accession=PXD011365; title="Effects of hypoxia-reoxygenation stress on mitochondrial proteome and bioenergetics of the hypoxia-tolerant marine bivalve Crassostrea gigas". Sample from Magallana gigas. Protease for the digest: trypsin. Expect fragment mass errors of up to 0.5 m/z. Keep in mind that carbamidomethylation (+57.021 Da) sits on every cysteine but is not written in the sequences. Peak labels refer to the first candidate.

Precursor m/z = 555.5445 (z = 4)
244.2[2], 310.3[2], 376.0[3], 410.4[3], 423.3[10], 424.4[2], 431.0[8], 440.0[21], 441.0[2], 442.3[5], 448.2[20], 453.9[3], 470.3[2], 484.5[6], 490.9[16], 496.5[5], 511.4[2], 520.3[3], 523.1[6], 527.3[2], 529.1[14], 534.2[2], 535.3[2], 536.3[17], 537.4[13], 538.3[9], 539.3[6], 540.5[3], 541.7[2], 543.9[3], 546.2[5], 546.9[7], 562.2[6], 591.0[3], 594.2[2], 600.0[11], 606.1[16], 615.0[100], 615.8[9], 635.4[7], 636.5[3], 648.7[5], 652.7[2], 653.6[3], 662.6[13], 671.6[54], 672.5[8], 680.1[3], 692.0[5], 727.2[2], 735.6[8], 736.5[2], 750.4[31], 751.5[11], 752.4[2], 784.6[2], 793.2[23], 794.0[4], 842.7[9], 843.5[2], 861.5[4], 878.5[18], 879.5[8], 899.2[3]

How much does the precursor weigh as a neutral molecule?
Using (m/z − 1.00728) × 4, the mass is 2218.149 Da.

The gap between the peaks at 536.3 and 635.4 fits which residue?
Between the peaks lies a gap of 99.1, matching valine (V), for which the residue mass is 99.1.

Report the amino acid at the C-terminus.
Lysine, symbol K.

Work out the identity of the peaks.
* 423.3 = y3
* 536.3 = y4
* 635.4 = y5
* 750.4 = y6
* 878.5 = y7
* 440.0 = y7++
* 615.0 = b11++
* 671.6 = b12++
* 448.2 = b12+++
* 735.6 = b13++
* 490.9 = b13+++
* 793.2 = b14++
* 529.1 = b14+++
* 842.7 = b15++
* 899.2 = b16++
* 600.0 = b16+++
* 861.5 = y7-NH3
* 606.1 = b11-H2O++
* 662.6 = b12-H2O++
* 424.4 = y3 iso1
* 636.5 = y5 iso1
* 751.5 = y6 iso1
* 879.5 = y7 iso1

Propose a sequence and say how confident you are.
ETDKRPSATELLQDVLFEK - 0.99

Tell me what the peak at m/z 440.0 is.
m/z 440.0 is identified as y7++, representing the last 7 residues (QDVLFEK), charge 2+.